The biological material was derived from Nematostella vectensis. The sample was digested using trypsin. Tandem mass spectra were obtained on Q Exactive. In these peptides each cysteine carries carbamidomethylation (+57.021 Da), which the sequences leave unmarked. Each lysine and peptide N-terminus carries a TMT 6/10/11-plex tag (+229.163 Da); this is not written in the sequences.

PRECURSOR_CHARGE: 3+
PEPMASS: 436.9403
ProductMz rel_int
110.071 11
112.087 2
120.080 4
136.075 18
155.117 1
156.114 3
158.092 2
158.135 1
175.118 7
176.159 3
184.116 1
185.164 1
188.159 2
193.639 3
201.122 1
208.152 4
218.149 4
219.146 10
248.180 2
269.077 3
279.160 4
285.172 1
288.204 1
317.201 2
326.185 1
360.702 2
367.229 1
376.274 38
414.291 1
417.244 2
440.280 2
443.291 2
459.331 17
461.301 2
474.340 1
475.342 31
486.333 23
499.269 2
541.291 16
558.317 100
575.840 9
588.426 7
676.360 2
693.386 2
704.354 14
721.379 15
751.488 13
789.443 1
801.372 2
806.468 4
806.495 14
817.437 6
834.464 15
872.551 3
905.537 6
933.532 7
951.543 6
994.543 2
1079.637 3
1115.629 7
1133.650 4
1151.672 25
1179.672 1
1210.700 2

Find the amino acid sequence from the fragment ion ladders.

The precursor m/z of 436.9403 at charge 3+ translates to a neutral mass of 1307.799 Da.

In the y series, reading runs from the C-terminus and begins at water plus a proton (19.018):
y1 376.274: +357.256 = K(+229.16)
y2 475.342: +99.068 = V
y3 588.426: +113.084 = L/I
y4 751.488: +163.062 = Y
Going from the last y ion to the whole peptide (MH+): 557.32 = a stretch of undetermined residues

From a start of one proton (1.007), the b ions read from the N-terminal end:
b2 443.291: +442.284 = possibly G + R, or N + V, after taking off the terminal +229.16 (order not shown)
b3 558.317: +115.026 = D
b4 721.379: +163.062 = Y
b5 834.464: +113.085 = L/I
b6 933.532: +99.068 = V
End of the b ladder to MH+ - H2O: 357.26 = K(+229.16)

These steps get as far as [gap 442.284]DYLVK, leaving the gaps open. Leu and Ile weigh the same, so both are written L.

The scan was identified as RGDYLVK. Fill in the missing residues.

- [+229.1629]-RG: calculated 442.286, observed 442.284
Its calculated mass is 1307.797 Da, and the precursor gives 1307.799.

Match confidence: 99%
Assignments: imm R-NH3 at 112.087 | imm Y at 136.075 | b1^2+ at 193.639 | y1 at 376.274 | b2 at 443.291 | y2 at 475.342 | b3-NH3 at 541.291 | b3 at 558.317 | y3 at 588.426 | a4 at 693.386 | b4-NH3 at 704.354 | b4 at 721.379 | y4 at 751.488 | a5 at 806.468 | b5-NH3 at 817.437 | b5 at 834.464 | a6 at 905.537 | b6 at 933.532